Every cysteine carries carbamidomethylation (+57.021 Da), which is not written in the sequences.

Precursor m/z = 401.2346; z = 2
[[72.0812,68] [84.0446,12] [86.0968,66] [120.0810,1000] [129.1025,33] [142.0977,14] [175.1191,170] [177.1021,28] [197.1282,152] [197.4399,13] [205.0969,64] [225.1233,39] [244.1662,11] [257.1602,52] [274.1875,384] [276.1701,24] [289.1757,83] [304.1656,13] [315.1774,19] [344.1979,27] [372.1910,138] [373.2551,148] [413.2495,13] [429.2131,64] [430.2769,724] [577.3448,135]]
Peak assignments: 175.1191 y1 +R | 274.1875 y2 +V | 373.2551 y3 +V | 430.2769 y4 +G | 577.3448 y5 +F | 289.1757 y5^2 | 225.1233 b2 +(-17.03)-QL | 372.1910 b3 +F | 429.2131 b4 +G | 257.1602 y2-17 | 413.2495 y4-17 | 84.0446 a1 | 197.1282 a2 | 344.1979 a3 | 177.1021 internal FG-28 | 205.0969 internal FG | 304.1656 internal FGV | 72.0812 immonium V | 86.0968 immonium L/I | 120.0810 immonium F
Top candidate: (-17.03)-QLFGVVR [99%]
Modifications: cyclisation to pyroglutamate on the N-terminus
Formula: C38H60N10O9
Theoretical neutral mass: 800.4545 Da
Error: +0.2 ppm
Share of listed intensity explained: 97%
Backbone bonds with an ion: 5 of 6
Observed mass: 800.455 Da
Stretches of unproven order: Q1-L2

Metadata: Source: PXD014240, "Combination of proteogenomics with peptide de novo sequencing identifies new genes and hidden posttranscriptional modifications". The sample is from Sordaria macrospora. Sample details: strain: R19027 (wild type); genotype: wild type; genome: PRJNA391581; material: mycelium; time: 7 days; medium: BMM liquid medium; method: trypsin digestion, pH 8. The enzyme used for digestion was trypsin.